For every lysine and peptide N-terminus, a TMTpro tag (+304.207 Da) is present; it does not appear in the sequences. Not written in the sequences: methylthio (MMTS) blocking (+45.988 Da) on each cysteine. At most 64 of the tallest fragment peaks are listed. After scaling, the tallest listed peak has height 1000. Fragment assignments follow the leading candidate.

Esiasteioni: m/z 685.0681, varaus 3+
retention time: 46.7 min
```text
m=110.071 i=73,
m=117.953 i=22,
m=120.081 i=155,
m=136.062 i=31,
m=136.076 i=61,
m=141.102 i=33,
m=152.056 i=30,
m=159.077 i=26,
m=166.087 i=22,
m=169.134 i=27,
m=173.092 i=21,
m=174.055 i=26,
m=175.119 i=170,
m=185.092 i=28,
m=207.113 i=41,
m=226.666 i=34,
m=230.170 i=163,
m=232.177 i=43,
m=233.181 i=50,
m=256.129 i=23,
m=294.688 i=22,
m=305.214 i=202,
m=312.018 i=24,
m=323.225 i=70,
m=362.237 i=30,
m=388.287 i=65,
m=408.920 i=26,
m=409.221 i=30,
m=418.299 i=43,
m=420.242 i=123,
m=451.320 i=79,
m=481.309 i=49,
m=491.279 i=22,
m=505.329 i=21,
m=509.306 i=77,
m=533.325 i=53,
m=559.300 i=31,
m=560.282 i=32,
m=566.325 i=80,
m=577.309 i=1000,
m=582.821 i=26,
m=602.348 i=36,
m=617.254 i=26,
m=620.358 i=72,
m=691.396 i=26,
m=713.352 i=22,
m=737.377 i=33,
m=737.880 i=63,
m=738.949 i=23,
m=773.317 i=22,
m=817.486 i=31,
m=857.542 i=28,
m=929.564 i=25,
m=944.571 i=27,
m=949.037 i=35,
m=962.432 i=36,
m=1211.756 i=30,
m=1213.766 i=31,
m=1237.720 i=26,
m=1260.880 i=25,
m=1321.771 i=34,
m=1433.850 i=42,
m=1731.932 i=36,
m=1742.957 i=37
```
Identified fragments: 120.081 (imm(F)) | 159.077 (internal AS) | 175.119 (y1) | 185.092 (internal SP) | 256.129 (internal PAS) | 305.214 (whole tag) | 409.221 (y3) | 420.242 (b1) | 505.329 (a2) | 533.325 (b2) | 559.300 (y5-H2O) | 560.282 (y5-NH3) | 577.309 (y5) | 602.348 (b3-H2O) | 620.358 (b3) | 738.949 (b8²⁺) | 817.486 (y12²⁺) | 857.542 (internal PVLKD) | 929.564 (b6) | 1237.720 (y8) | 1433.850 (y10)
Matches:
1) DISPVLKDPASFR 0.99
Theoretical neutral mass: 2052.1865 Da
Precursor error: -1.9 ppm
Protein match: Adenine phosphoribosyltransferase (APRT, P07741)
Taxon: Homo sapiens
Measured neutral mass: 2052.182 Da

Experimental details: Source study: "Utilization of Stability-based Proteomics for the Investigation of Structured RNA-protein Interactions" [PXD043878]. Derived from Homo sapiens. Recorded for this sample: strain: LNCaP; material: nuclear lysate. The proteins had been digested by trypsin. Instrument: Orbitrap Exploris 480; fragmentation: HCD.